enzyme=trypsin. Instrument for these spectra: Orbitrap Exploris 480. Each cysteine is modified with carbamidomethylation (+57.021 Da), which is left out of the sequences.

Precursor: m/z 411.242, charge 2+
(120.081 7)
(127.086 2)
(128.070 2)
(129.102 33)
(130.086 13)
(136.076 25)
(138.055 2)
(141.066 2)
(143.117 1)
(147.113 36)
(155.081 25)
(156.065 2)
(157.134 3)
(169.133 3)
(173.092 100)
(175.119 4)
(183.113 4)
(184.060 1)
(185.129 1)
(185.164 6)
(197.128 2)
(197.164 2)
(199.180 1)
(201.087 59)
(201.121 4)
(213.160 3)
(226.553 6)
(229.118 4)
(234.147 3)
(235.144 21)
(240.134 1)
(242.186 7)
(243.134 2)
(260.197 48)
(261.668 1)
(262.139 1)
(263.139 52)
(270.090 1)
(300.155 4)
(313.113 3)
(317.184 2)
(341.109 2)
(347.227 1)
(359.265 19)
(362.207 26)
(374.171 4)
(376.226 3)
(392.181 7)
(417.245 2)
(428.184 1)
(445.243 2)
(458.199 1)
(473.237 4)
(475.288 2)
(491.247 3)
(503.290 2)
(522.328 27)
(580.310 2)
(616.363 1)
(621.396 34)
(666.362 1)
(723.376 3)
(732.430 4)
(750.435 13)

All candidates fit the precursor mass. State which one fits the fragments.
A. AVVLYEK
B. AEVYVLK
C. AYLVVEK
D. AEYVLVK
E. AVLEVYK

Candidate B.

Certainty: high
Identified fragments: [(147.11, "y1"), (260.20, "y2"), (359.27, "y3"), (522.33, "y4"), (261.67, "y4++"), (621.40, "y5"), (750.44, "y6"), (201.09, "b2"), (300.16, "b3"), (129.10, "y1-H2O"), (130.09, "y1-NH3"), (242.19, "y2-H2O"), (732.43, "y6-H2O"), (173.09, "a2"), (185.16, "VL-CO internal"), (213.16, "VL internal"), (229.12, "EV internal"), (235.14, "VY-CO internal"), (263.14, "VY internal"), (362.21, "VYV internal"), (374.17, "EVY-H2O internal"), (376.23, "YVL internal"), (392.18, "EVY internal"), (475.29, "VYVL internal"), (491.25, "EVYV internal"), (136.08, "imm(Y)")]